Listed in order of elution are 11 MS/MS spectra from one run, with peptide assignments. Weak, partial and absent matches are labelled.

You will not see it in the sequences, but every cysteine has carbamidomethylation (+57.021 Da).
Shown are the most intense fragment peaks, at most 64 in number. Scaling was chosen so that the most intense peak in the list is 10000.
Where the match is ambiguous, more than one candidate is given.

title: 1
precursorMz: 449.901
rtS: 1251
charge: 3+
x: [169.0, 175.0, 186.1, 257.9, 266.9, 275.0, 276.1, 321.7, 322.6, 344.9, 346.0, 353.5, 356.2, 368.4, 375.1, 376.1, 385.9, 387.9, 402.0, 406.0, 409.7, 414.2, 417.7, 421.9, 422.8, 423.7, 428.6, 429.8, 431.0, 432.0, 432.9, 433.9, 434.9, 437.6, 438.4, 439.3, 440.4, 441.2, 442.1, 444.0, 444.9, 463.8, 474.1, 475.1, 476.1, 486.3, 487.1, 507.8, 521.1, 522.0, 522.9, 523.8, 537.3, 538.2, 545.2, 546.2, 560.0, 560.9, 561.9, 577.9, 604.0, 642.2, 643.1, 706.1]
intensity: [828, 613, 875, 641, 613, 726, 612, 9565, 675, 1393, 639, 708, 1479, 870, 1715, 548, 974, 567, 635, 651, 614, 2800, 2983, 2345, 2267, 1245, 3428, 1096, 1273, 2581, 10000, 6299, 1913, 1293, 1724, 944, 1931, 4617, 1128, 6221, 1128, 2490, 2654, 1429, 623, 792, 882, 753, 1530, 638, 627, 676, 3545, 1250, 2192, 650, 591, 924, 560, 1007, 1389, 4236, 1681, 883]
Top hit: CNM(+15.99)VGKPAVVTR 99%
PTMs: oxidation on M3
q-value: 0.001
Observed mass: 1346.681 Da
What each peak is: {"y1": 175.0, "y3": 375.1, "y4": 474.1, "y5": 545.2, "y6": 642.2, "y6²⁺": 321.7, "y7²⁺": 385.9, "y8²⁺": 414.2, "y9²⁺": 463.8, "y10²⁺": 537.3, "b2": 275.0, "b3": 421.9, "b4": 521.1, "b6": 706.1, "b6²⁺": 353.5, "b7²⁺": 402.0, "b8²⁺": 437.6, "b9²⁺": 487.1, "b5-H2O": 560.0, "b8-H2O²⁺": 428.6, "precursor-H2O³⁺": 444.0, "y3 M+1": 376.1, "b4 M+1": 522.0, "y5 M+1": 546.2, "y6 M+1": 643.1}

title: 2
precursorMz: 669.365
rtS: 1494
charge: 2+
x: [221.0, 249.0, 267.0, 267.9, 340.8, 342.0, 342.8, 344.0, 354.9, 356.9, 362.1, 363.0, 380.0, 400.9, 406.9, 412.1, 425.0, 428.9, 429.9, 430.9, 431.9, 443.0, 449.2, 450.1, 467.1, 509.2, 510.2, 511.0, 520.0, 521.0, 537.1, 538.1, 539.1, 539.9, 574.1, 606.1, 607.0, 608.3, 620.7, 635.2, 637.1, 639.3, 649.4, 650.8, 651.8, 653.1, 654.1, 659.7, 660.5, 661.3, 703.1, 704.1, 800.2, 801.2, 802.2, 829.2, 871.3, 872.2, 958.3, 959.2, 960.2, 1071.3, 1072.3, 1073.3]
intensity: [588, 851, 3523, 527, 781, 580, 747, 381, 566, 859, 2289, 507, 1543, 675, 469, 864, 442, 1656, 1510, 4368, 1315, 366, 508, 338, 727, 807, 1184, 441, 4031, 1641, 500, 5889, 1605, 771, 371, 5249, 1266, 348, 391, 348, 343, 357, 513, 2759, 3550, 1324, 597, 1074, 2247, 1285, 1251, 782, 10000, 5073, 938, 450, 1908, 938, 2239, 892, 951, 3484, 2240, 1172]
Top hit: HELSAPPPPPPAK 99%
PTMs: none
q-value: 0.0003
Observed mass: 1336.715 Da
What each peak is: {"y4": 412.1, "y5": 509.2, "y6": 606.1, "y7": 703.1, "y8": 800.2, "y9": 871.3, "y10": 958.3, "y11": 1071.3, "b2": 267.0, "b3": 380.0, "b4": 467.1, "b5": 538.1, "b6": 635.2, "b8": 829.2, "b2-H2O": 249.0, "b3-H2O": 362.1, "b5-H2O": 520.0, "a5": 510.2, "b3-H2O M+1": 363.0, "b5-H2O M+1": 521.0, "b5 M+1": 539.1, "y6 M+1": 607.0, "y8 M+1": 801.2, "y9 M+1": 872.2, "y10 M+1": 959.2, "y11 M+1": 1072.3}

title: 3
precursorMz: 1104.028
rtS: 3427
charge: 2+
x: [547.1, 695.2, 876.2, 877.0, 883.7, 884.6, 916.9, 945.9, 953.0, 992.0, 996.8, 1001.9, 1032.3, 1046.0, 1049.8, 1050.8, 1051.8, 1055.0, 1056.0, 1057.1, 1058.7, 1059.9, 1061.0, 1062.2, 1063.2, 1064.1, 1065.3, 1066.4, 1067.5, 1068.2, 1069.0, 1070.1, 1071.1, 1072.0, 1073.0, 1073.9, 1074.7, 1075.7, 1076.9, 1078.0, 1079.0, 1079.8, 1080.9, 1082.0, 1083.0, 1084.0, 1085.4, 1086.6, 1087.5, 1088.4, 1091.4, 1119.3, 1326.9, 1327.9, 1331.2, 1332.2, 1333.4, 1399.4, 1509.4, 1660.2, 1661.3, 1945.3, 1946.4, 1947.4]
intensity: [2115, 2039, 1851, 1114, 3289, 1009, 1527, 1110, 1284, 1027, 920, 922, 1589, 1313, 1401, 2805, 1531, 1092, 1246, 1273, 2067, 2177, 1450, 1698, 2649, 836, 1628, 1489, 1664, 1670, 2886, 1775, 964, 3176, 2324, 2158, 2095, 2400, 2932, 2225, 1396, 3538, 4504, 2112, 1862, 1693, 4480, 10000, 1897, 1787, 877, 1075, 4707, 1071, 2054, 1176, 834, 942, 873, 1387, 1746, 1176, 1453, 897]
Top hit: RGEEEEIYLPDTIDVADSR 60%; or something unlisted 40%
Observed mass: 2206.041 Da
What each peak is: {"y5": 547.1, "y8": 876.2, "b9": 1119.3, "b11": 1331.2, "y8 M+1": 877.0, "b11 M+1": 1332.2}

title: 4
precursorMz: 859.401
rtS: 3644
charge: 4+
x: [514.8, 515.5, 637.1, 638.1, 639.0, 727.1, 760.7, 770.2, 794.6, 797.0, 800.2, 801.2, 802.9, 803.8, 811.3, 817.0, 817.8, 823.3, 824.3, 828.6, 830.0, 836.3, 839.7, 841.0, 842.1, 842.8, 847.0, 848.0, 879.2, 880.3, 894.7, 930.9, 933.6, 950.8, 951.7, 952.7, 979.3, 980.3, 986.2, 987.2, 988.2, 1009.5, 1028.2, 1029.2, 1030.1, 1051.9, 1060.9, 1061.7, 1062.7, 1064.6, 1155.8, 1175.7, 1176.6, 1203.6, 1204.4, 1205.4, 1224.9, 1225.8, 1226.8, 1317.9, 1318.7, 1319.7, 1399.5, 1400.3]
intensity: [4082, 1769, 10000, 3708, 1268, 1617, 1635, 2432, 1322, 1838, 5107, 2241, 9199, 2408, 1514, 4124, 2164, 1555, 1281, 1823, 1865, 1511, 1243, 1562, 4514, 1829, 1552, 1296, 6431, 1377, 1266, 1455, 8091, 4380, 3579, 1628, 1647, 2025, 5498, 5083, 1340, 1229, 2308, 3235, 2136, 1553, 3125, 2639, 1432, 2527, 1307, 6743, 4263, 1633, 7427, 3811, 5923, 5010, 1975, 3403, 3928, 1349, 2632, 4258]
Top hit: GAIM(+15.99)DTQAVVEGCSSGHIAGYGGDVWYPQPAPK 90%
PTMs: oxidation on M4
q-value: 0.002
Observed mass: 3433.575 Da
What each peak is: {"y6": 637.1, "y7": 800.2, "y8": 986.2, "b19²⁺": 950.8, "b20²⁺": 979.3, "b21²⁺": 1060.9, "b24²⁺": 1175.7, "b25²⁺": 1224.9, "b26²⁺": 1317.9, "b27²⁺": 1399.5, "b21-H2O²⁺": 1051.9, "y6 M+1": 638.1, "y7 M+1": 801.2}

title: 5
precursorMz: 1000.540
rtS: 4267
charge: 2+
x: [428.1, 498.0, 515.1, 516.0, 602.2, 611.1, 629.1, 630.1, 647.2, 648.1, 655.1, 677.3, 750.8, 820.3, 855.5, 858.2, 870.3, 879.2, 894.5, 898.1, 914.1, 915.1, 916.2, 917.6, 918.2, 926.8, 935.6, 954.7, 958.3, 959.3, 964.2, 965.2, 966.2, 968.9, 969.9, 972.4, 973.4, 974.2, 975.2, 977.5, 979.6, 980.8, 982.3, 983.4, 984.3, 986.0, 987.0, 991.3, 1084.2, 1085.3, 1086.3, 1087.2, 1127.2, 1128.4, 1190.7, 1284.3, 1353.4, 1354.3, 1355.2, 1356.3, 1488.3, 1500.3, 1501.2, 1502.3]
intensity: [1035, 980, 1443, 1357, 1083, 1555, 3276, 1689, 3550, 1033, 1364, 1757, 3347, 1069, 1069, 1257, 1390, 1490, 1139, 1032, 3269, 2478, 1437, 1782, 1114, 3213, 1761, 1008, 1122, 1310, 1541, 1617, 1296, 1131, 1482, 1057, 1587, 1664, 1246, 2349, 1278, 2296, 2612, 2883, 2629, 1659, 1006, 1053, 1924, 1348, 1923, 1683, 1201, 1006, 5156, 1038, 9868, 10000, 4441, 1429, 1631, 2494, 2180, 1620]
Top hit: ITATLFPGDGIGPEIANSVK 90%
PTMs: none
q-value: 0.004
Observed mass: 1999.065 Da
What each peak is: {"y9": 914.1, "y11": 1084.2, "y14": 1353.4, "y14²⁺": 677.3, "y15": 1500.3, "y15²⁺": 750.8, "b6": 647.2, "b11": 1086.3, "b9-H2O": 898.1, "b6-H2O or y13²⁺": 629.1, "precursor-H2O²⁺": 991.3, "b6 M+1": 648.1, "y11 M+1": 1085.3, "b11 M+1": 1087.2, "y14 M+1": 1354.3, "y15 M+1": 1501.2}

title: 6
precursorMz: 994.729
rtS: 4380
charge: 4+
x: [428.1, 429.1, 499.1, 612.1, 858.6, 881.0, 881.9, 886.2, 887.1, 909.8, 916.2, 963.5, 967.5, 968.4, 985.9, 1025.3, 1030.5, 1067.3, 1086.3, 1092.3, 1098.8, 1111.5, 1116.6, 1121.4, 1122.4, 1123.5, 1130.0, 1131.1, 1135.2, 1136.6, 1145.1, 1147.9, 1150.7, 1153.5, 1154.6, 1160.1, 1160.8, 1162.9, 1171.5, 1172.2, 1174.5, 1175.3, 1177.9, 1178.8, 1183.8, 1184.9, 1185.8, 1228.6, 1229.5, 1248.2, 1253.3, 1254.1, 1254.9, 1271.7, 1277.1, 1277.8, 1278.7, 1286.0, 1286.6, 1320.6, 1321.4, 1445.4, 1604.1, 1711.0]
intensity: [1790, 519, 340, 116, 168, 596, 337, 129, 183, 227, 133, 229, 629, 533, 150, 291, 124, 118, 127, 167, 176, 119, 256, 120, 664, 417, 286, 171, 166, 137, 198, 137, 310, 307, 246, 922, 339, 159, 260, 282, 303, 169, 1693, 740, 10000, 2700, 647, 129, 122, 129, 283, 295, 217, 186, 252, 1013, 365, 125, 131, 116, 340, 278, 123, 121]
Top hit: DAPMFVVGVNEHEYKPDLDIVSNASCTTNCLAPLAK 90%
PTMs: only the fixed ones
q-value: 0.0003
Observed mass: 3974.887 Da
What each peak is: {"y4": 428.1, "y5": 499.1, "b24²⁺": 1321.4, "b31³⁺": 1160.1, "b32³⁺": 1183.8, "b32-H2O³⁺ or b32-NH3³⁺": 1177.9, "y4 M+1": 429.1}

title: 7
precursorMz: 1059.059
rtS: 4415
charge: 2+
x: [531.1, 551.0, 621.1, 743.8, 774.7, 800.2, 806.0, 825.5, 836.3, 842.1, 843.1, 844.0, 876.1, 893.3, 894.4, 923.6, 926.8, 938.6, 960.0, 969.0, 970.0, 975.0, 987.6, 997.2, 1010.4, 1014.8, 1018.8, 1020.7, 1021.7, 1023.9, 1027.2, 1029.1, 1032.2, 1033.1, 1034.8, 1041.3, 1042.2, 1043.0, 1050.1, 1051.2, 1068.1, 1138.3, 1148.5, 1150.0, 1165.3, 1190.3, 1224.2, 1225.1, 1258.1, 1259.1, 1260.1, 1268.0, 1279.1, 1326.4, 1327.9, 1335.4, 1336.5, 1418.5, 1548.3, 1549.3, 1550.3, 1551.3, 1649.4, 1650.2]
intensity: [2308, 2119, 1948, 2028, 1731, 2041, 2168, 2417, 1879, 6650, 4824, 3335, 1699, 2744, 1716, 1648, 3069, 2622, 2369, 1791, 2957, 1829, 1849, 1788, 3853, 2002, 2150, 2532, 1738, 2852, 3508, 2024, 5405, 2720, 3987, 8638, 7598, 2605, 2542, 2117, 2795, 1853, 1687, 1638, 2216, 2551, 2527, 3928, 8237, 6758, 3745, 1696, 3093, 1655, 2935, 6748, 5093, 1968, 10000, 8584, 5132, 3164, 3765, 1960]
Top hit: IQLLTPNIGVVYSGMGPDSR 90%
PTMs: none
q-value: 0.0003
Observed mass: 2116.103 Da
What each peak is: {"y5": 531.1, "y16²⁺": 825.5, "y18²⁺": 938.6, "precursor-H2O²⁺": 1050.1}

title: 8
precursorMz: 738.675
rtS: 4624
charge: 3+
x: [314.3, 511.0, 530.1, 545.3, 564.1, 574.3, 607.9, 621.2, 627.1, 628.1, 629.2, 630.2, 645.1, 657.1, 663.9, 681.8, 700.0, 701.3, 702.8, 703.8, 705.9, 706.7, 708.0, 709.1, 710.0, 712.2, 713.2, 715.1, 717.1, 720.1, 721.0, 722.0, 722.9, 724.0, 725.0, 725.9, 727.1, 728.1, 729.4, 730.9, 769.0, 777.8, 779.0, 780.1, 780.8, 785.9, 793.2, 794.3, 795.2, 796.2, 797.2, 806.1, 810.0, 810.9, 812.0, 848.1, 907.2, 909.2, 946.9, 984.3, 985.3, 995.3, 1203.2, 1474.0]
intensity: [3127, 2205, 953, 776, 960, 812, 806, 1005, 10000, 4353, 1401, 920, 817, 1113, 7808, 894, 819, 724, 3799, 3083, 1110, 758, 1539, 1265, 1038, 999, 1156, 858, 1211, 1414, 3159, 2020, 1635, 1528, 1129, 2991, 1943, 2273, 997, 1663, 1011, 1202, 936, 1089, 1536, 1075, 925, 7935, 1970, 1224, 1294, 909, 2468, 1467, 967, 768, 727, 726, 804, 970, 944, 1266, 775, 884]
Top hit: FDSGCGWPAFYEGLPGAINR 90%
PTMs: only the fixed ones
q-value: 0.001
Observed mass: 2213.003 Da
What each peak is: {"y5": 530.1, "y6": 627.1, "y6²⁺": 314.3, "y8": 797.2, "y10²⁺": 545.3, "y13²⁺": 702.8, "b7": 810.0, "b8": 907.2, "b14²⁺": 794.3, "y9-NH3": 909.2, "b12-H2O²⁺": 700.0, "b11²⁺ or y12-H2O²⁺": 645.1, "y6 M+1": 628.1, "b7 M+1": 810.9}

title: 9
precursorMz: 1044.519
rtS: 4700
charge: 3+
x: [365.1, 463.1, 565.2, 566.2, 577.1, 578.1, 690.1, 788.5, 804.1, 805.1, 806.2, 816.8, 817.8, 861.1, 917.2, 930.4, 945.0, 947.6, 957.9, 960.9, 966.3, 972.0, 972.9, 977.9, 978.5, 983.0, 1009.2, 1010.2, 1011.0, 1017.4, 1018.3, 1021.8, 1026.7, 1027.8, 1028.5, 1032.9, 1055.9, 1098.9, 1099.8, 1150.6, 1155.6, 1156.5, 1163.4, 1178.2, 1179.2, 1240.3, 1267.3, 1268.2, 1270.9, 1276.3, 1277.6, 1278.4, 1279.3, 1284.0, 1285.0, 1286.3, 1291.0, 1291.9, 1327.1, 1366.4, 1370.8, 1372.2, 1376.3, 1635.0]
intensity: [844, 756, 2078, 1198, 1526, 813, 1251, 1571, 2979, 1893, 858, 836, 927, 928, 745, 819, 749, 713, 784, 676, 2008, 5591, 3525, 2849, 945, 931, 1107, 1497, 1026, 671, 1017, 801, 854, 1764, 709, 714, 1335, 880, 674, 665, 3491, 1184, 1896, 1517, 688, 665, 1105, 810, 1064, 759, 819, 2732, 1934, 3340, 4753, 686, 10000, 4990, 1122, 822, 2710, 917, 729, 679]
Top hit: TVPPAVPGIM(+15.99)FLSGGQSEEEATLNLNAMNK 90%
PTMs: oxidation on M10
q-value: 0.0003
Observed mass: 3130.535 Da
What each peak is: {"y4": 463.1, "y5": 577.1, "y6": 690.1, "y7": 804.1, "y8": 917.2, "y9": 1018.3, "y21²⁺": 1150.6, "y24²⁺": 1284.0, "b6": 565.2, "b20²⁺": 1021.8, "b25²⁺": 1278.4, "b27²⁺": 1370.8, "b22-H2O²⁺": 1098.9, "b23-H2O²⁺": 1155.6, "y7 M+1": 805.1}

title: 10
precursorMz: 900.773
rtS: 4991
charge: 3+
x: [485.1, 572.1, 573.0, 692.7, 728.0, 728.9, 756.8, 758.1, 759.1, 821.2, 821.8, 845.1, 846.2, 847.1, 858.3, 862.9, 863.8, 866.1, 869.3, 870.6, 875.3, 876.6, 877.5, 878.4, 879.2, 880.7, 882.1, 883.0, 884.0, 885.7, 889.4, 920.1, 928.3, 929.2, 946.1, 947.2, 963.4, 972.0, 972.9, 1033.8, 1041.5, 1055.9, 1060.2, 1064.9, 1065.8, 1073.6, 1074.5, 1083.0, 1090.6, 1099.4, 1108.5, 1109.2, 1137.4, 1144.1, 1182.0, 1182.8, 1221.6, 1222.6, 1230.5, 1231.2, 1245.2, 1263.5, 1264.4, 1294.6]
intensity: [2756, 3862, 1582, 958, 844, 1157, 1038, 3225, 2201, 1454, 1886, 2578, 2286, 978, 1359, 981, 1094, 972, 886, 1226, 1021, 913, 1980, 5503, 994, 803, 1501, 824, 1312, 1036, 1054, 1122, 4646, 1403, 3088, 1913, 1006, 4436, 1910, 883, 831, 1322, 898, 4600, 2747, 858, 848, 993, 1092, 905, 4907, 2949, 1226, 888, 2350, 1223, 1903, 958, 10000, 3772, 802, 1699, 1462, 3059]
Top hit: DYKEPPPAPLFEAGELTSWSFYR 99%
PTMs: none
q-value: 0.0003
Observed mass: 2699.297 Da
What each peak is: {"y3": 485.1, "y4": 572.1, "y5": 758.1, "y6": 845.1, "y7": 946.1, "y19²⁺": 1083.0, "b12²⁺": 692.7, "b14²⁺": 756.8, "b15²⁺": 821.2, "b16²⁺": 878.4, "b17²⁺": 928.3, "b18²⁺": 972.0, "b19²⁺": 1064.9, "b21²⁺": 1182.0, "b22²⁺": 1263.5, "b20²⁺ or b10": 1108.5, "y4 M+1": 573.0, "y7 M+1": 947.2}

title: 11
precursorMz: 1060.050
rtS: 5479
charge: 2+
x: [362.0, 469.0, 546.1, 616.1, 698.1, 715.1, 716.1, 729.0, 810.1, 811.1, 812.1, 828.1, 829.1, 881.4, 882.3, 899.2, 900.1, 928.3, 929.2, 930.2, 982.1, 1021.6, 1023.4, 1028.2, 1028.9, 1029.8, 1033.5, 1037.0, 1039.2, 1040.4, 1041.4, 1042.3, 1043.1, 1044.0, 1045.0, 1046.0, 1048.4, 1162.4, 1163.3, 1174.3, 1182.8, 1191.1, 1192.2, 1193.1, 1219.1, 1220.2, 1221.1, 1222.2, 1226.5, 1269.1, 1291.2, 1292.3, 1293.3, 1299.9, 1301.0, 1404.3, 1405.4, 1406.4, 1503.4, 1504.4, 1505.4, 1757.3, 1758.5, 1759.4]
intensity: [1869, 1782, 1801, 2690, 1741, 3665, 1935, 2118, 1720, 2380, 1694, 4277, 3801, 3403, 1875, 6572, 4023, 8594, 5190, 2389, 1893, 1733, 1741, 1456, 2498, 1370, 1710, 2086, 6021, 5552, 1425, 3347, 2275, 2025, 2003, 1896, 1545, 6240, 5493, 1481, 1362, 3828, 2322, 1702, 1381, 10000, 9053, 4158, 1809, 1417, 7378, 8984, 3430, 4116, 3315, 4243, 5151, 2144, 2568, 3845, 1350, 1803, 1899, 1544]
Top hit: DWTNVVIAYEPVWAIGTGK 75%; or DWTNVVLAYEPVWAIGTGK 10%
Mass alone cannot separate the I and L versions.
Observed mass: 2118.085 Da
What each peak is, assuming the first: {"y4": 362.0, "y6": 546.1, "y9": 928.3, "y11": 1220.2, "y12": 1291.2, "y13": 1404.3, "y14": 1503.4, "b5": 616.1, "b6": 715.1, "b7": 828.1, "b8": 899.2, "b10": 1191.1, "b6-NH3": 698.1, "b7-H2O": 810.1, "b7-NH3": 811.1, "b10-NH3": 1174.3, "b6 M+1": 716.1, "b8 M+1": 900.1, "y9 M+1": 929.2, "b10 M+1": 1192.2, "y11 M+1": 1221.1}

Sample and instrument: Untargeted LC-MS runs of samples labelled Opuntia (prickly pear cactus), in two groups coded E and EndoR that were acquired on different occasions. Protease used: trypsin. The experiment used CID for fragmentation. Fragments were measured at unit resolution, so match them within 0.5 m/z.